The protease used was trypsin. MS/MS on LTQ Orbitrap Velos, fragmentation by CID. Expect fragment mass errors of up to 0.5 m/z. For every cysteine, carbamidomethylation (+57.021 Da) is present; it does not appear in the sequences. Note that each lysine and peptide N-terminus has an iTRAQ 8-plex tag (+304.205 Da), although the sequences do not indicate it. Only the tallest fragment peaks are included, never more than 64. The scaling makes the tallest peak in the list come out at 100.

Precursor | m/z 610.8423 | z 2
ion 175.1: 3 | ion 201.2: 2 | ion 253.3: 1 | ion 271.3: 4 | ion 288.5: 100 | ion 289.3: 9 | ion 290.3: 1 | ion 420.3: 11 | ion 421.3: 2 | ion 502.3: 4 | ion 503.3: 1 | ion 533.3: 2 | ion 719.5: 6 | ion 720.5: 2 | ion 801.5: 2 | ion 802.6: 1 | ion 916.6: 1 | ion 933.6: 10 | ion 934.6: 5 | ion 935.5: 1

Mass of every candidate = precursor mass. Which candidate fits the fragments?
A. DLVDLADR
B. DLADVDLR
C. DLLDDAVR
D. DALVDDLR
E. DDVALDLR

Chosen: B (DLADVDLR). A count of matched b and y ions gives 5 for A, 8 for B, 5 for C, 5 for D and 5 for E.

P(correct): 0.99
Annotated peaks: y1 at 175.1, y2-NH3 at 271.3, y2 at 288.5, b1 at 420.3, b1 isotope at 421.3, y4 at 502.3, y4 isotope at 503.3, b2 at 533.3, b4 at 719.5, b4 isotope at 720.5, y7 at 801.5, y7 isotope at 802.6, b6 at 933.6, b6 isotope at 934.6